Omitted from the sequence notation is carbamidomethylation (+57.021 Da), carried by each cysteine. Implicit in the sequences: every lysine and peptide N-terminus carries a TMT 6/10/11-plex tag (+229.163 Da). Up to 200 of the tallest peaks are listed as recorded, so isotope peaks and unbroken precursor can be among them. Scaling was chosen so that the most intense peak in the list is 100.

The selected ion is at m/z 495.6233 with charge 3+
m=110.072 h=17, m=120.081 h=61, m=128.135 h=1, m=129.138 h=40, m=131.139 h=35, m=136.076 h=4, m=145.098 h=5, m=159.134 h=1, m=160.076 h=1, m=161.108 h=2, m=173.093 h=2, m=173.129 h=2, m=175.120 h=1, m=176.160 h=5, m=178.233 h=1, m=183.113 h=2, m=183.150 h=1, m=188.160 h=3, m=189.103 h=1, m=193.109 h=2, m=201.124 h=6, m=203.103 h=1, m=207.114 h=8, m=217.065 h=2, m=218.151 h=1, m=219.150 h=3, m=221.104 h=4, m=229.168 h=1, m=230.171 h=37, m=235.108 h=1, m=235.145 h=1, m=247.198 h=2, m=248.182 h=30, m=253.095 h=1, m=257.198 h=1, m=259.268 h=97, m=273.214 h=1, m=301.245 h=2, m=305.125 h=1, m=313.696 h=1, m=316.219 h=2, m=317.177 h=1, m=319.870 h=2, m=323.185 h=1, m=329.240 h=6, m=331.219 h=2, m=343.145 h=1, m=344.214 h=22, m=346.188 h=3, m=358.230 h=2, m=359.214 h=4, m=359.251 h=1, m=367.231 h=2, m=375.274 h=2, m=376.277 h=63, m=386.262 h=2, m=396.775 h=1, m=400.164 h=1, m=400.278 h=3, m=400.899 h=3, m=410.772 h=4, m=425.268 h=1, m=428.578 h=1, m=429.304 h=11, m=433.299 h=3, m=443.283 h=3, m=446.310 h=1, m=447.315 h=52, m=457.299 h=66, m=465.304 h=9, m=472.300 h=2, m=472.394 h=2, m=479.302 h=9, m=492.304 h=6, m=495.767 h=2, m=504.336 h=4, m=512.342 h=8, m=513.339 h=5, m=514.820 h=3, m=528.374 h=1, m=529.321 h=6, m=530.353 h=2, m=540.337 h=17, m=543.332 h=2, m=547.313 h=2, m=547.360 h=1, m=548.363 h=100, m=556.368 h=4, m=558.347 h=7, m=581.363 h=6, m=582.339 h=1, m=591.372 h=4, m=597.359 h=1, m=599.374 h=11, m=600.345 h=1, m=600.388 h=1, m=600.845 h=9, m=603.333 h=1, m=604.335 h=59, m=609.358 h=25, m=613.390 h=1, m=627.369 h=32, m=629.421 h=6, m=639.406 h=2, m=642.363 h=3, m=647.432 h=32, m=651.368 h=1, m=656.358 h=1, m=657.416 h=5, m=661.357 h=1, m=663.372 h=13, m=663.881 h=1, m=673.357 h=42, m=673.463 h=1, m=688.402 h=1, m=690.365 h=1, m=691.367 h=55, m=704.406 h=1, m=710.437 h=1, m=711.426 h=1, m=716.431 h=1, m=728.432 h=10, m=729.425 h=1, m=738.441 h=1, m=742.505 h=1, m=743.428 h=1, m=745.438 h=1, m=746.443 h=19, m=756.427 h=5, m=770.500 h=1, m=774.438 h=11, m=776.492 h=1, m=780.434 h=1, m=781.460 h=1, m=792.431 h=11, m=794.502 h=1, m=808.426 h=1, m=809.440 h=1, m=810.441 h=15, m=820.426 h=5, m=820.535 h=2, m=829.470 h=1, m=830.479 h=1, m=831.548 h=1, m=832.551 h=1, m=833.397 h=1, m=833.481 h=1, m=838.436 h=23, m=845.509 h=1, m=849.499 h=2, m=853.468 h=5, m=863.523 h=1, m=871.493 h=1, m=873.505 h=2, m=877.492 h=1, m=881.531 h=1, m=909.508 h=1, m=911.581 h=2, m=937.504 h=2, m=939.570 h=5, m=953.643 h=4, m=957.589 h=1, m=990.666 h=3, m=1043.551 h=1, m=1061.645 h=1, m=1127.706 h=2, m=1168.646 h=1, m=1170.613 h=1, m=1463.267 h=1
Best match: NLM[+15.9949]SFVTAK
Estimated confidence: 0.99
Calculated mass: 1483.8474 Da; Bond coverage: 8 of 8; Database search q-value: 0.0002; Source protein: Aerobic glycerol-3-phosphate dehydrogenase (glpD, P18158); Position in protein: 423-431; Precursor neutral mass: 1483.848 Da
Marked peaks: 120.08 (Imm-F); 128.14 (reporter); 129.14 (reporter); 131.14 (reporter); 145.10 (internal TA-CO); 173.09 (internal TA); 173.13 (internal VT-CO); 183.11 (internal VT-H2O); 201.12 (internal VT); 207.11 (internal SF-CO); 230.17 (tag ion); 235.11 (internal SF); 316.22 (a1); 344.21 (b1); 359.25 (y1-NH3); 376.28 (y1); 429.30 (a2); 447.32 (y2); 457.30 (b2); 530.35 (y3-H2O); 540.34 (b3-CH4SO); 548.36 (y3); 604.34 (b3); 627.37 (b4-CH4SO); 629.42 (y4-H2O); 647.43 (y4); 663.37 (a4); 673.36 (b4-H2O); 691.37 (b4); 774.44 (b5-CH4SO); 776.49 (y5-H2O); 794.50 (y5); 810.44 (a5); 820.43 (b5-H2O); 838.44 (b5); 863.52 (y6-H2O); 873.51 (b6-CH4SO); 881.53 (y6); 909.51 (a6); 937.50 (b6)

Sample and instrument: The sample originates from Bacillus subtilis PY79. Conditions of this sample: strain: PY79; material: mature spores; extract: high pH reversed-phase peptide fraction; fraction: 7. Proteins were cut into peptides with trypsin. The mass spectrometer was Orbitrap Fusion.